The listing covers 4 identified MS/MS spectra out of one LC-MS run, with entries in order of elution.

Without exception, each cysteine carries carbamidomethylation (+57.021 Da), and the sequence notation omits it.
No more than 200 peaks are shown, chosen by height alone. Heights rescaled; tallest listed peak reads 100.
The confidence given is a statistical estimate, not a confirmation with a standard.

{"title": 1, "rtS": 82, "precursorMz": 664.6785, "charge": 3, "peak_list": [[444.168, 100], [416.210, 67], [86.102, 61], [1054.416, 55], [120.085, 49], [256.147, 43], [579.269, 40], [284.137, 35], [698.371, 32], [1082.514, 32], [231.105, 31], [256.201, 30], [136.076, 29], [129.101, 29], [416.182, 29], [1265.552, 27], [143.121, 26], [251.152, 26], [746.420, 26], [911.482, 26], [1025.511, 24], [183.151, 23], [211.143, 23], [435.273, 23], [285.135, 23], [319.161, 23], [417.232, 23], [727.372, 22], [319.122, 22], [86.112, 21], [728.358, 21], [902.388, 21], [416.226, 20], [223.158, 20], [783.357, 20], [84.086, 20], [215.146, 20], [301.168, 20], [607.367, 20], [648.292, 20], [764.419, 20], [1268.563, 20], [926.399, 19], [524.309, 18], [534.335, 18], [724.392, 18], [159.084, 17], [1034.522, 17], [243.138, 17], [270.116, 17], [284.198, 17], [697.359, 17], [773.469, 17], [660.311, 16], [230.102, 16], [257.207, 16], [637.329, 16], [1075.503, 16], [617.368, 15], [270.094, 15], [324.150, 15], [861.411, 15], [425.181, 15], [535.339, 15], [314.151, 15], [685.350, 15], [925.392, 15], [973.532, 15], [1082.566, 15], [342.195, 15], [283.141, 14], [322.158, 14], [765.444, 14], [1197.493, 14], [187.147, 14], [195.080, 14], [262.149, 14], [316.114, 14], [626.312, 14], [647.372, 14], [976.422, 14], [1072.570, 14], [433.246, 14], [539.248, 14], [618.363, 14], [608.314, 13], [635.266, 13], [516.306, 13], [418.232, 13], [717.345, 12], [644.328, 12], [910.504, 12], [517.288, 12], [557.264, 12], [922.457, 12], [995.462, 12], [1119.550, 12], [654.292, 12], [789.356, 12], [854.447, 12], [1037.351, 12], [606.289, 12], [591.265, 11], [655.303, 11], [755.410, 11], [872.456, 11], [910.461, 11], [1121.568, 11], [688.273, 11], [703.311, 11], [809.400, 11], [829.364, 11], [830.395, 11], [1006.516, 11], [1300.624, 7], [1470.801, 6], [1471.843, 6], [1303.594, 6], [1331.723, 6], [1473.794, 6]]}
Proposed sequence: HLALVTEFGNGELSYTLK
Estimated confidence: highly likely
Error: -11.4 ppm
Explained intensity: 14%
Taxon: Helicobacter pylori
Neutral mass: 1991.014 Da
Ion assignments: 524.309 is y4, 910.504 is y8, 251.152 is b2, 435.273 is b4, 534.335 is b5, 764.419 is b7, 911.482 is b8, 1082.566 is b10, 129.101 is y1-H2O, 1006.516 is y9-H2O, 617.368 is b6-H2O, 746.420 is b7-H2O, 1121.568 is b11-H2O, 626.312 is b12-NH3++, 223.158 is a2, 136.076 is Y immonium

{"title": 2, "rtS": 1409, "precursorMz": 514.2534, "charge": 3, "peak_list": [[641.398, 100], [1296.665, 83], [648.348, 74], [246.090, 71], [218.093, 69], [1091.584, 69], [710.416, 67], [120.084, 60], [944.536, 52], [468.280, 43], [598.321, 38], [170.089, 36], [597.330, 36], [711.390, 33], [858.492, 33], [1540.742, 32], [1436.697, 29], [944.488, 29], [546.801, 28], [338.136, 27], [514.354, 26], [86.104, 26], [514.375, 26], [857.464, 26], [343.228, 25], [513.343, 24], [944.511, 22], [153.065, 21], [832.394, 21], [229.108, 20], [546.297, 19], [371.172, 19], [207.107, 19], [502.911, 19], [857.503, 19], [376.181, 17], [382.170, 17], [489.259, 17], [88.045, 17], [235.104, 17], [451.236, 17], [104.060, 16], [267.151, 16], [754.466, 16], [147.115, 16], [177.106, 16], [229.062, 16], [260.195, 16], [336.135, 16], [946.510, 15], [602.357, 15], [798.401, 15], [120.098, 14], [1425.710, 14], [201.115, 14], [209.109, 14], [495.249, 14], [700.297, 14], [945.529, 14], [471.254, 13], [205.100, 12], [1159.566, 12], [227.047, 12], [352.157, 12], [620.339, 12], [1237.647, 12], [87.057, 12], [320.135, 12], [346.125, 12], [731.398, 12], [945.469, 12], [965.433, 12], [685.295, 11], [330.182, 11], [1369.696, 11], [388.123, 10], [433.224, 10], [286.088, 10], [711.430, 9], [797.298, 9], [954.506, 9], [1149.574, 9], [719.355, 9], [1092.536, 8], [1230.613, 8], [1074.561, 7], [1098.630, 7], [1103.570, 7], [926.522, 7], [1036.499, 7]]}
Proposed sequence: NMGFFSFLEHALK
Estimated confidence: almost certain
Error: -10.4 ppm
Explained intensity: 30%
Neutral mass: 1539.738 Da
Ion assignments: 147.115 is y1, 260.195 is y2, 597.330 is y5, 710.416 is y6, 857.503 is y7, 944.511 is y8, 1091.584 is y9, 546.297 is y9++, 648.348 is y11++, 246.090 is b2, 926.522 is y8-H2O, 1074.561 is y9-NH3, 229.062 is b2-NH3, 286.088 is b3-NH3, 87.057 is a1, 218.093 is a2, 336.135 is internal-MGF, 120.084 is F immonium

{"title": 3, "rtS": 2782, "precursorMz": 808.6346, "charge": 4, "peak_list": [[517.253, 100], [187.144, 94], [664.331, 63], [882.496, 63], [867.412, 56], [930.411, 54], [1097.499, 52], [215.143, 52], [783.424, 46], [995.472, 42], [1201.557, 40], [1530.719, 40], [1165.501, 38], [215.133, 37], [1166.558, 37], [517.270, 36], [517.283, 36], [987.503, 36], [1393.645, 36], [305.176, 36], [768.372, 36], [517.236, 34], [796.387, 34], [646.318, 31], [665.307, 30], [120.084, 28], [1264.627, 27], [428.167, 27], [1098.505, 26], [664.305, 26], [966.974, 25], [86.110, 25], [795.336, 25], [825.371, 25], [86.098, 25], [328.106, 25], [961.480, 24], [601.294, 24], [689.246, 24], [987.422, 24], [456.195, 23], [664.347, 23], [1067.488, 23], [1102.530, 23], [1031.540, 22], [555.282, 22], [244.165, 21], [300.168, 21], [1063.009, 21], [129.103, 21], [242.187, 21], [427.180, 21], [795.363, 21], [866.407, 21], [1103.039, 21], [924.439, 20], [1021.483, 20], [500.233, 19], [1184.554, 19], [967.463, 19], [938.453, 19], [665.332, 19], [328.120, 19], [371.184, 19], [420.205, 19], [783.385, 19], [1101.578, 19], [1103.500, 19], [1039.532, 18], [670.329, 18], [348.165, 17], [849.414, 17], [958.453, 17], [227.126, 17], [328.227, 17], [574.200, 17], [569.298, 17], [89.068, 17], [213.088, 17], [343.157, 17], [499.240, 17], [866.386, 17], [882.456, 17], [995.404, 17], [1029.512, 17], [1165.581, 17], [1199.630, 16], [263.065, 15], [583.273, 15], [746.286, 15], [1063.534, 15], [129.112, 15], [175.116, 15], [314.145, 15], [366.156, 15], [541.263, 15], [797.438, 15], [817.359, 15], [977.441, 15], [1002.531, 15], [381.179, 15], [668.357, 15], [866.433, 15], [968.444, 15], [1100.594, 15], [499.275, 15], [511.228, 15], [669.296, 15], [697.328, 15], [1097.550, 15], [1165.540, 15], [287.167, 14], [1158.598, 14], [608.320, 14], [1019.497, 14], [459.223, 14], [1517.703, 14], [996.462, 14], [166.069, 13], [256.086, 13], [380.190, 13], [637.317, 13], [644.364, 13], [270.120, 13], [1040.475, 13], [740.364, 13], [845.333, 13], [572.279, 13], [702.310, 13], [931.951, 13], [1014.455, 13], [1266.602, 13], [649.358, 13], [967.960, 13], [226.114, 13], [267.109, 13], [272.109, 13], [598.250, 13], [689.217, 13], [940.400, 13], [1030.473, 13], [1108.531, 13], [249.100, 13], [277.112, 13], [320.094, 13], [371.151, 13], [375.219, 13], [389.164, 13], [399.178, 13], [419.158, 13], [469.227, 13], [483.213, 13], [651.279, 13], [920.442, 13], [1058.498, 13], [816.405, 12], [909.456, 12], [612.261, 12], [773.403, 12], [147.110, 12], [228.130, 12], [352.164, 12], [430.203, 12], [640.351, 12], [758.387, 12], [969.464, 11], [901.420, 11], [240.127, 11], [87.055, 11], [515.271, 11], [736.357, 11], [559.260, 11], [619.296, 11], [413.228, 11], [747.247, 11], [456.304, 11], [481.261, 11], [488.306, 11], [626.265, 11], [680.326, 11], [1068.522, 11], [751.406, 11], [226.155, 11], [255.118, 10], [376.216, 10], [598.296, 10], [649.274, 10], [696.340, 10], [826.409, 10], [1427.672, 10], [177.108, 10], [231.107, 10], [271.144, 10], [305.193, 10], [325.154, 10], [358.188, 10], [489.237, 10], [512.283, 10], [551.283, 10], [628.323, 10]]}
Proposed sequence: TLLKPNDVM(ox)DGVASMIHEVGIEAMFPDGTK
Estimated confidence: highly likely
Error: -17.6 ppm
Explained intensity: 24%
Taxon: Helicobacter pylori
Neutral mass: 3230.509 Da
Ion assignments: 147.110 is y1, 305.176 is y3, 420.205 is y4, 517.270 is y5, 664.331 is y6, 795.363 is y7, 866.407 is y8, 1108.531 is y10, 1165.540 is y11, 583.273 is y11++, 1264.627 is y12, 1393.645 is y13, 697.328 is y13++, 1530.719 is y14, 966.974 is y18++, 1102.530 is y21++, 783.385 is y29++++, 215.143 is b2, 328.227 is b3, 572.279 is b10++, 995.472 is b28+++, 129.103 is y1-H2O, 287.167 is y3-H2O, 500.233 is y5-NH3, 646.318 is y6-H2O, 977.441 is y9-H2O, 958.453 is y18-NH3++, 187.144 is a2, 320.094 is internal-M(ox)DG, 380.190 is internal-IHE, 419.158 is internal-VM(ox)DG, 86.098 is L/I immonium, 87.055 is N immonium, 120.084 is F immonium, 665.332 is y6 M+1, 1103.039 is y21++ M+1

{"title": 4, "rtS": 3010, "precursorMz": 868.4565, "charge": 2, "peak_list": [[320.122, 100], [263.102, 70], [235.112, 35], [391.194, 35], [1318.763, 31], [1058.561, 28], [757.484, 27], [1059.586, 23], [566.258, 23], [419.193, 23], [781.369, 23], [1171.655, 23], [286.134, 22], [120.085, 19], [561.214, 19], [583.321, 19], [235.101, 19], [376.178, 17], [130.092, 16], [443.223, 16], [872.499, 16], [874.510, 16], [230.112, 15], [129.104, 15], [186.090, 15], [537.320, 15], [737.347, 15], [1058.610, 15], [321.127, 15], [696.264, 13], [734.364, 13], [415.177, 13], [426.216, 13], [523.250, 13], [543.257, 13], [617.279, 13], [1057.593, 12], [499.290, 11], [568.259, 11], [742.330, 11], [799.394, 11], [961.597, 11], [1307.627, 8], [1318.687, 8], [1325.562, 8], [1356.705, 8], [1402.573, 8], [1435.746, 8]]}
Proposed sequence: DFGVFINADGIDVLIK
Estimated confidence: highly likely
Error: -12.0 ppm
Explained intensity: 40%
Taxon: Helicobacter pylori
Neutral mass: 1734.898 Da
Ion assignments: 757.484 is y7, 872.499 is y8, 1057.593 is y10, 263.102 is b2, 320.122 is b3, 419.193 is b4, 566.258 is b5, 129.104 is y1-H2O, 235.112 is a2, 391.194 is a4, 321.127 is b3 M+1

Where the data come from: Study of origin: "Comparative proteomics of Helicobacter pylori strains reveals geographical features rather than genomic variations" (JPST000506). Conditions of this sample: organism: Helicobacter pylori. Cleaved with trypsin.